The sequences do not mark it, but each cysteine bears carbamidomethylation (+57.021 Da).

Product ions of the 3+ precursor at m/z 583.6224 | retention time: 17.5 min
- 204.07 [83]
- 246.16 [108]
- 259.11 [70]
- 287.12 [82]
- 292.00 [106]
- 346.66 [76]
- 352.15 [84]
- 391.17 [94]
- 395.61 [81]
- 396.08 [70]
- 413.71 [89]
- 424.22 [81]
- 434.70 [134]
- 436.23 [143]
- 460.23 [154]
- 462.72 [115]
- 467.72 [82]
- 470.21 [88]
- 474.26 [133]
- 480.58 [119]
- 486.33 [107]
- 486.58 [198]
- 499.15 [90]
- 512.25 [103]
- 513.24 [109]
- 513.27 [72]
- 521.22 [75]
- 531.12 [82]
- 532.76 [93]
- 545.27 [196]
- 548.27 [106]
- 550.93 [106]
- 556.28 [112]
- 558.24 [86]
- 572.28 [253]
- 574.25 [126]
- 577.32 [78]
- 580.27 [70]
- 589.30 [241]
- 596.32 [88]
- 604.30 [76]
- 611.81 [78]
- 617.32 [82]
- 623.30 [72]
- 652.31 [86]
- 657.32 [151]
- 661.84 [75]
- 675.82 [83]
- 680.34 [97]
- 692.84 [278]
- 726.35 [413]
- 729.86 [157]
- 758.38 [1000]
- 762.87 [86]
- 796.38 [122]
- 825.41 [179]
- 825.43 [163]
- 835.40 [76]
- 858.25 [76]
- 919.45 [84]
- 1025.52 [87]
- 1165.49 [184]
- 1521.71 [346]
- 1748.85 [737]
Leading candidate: VQHAAM[Oxidation]AAQVHDDIAR
Probability correct: 99%
Also possible: none
Calculated mass: 1747.8424 Da | Error: +1.7 ppm | Bond coverage: 11 of 15 | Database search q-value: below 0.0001 | Observed mass: 1747.845 Da | Residues the ladder does not order: A5-M6, D13-I14, A15-R16
Annotated peaks: 246.16 = y2, 436.23 = b4, 462.72 = b9(2+), 474.26 = y4, 512.25 = b10(2+), 548.27 = y10(2+), 572.28 = b11-NH3(2+), 589.30 = y5, 657.32 = y12(2+), 692.84 = y13(2+), 726.35 = y6, 796.38 = b8, 825.41 = y15(2+), 825.43 = y7, 1521.71 = y14, 1748.85 = prec

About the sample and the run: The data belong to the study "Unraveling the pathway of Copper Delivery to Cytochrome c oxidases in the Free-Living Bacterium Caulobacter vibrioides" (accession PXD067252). Organism: Caulobacter vibrioides NA1000. Experimental condition: strain: NA1000; material: whole cells. Digested with trypsin. The spectra were recorded on timsTOF Pro.